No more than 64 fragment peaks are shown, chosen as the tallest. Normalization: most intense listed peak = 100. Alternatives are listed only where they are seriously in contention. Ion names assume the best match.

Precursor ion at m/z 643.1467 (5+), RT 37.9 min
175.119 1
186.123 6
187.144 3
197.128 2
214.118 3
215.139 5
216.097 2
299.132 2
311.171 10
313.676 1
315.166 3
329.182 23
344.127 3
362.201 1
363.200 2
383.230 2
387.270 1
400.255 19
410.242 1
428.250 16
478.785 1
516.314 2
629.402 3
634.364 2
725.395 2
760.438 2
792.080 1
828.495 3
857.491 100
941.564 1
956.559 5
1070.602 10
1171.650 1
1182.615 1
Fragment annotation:
175.119 y1 +R
725.395 y7
363.200 y7 2+
313.676 b5 2+
362.201 b6 2+ +P
792.080 b21 3+
Interpretation: MLRQPPVLDMEGGIKLTHELDIPGDLAPR (confidence 0.60)
Looks chimeric with: LTNVPMLEVLR (2+, m/z 642.87): b2 215.139, b3 329.182, y3 387.270, b4 428.250, y4 516.314, y5 629.402, y6 760.438, y7 857.491, y8 956.559, y9 1070.602, y10 1171.650

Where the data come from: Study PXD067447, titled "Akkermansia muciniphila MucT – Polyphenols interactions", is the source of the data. Organism(s): Akkermansia muciniphila ATCC BAA-835. Experimental condition: strain: MucT (ATCC BAA-835); material: cells; medium: basal medium; treatment: vehicle control; time: 21 h. The peptides come from proteins digested with trypsin. Acquisition details: instrument Orbitrap Exploris 480, fragmentation HCD.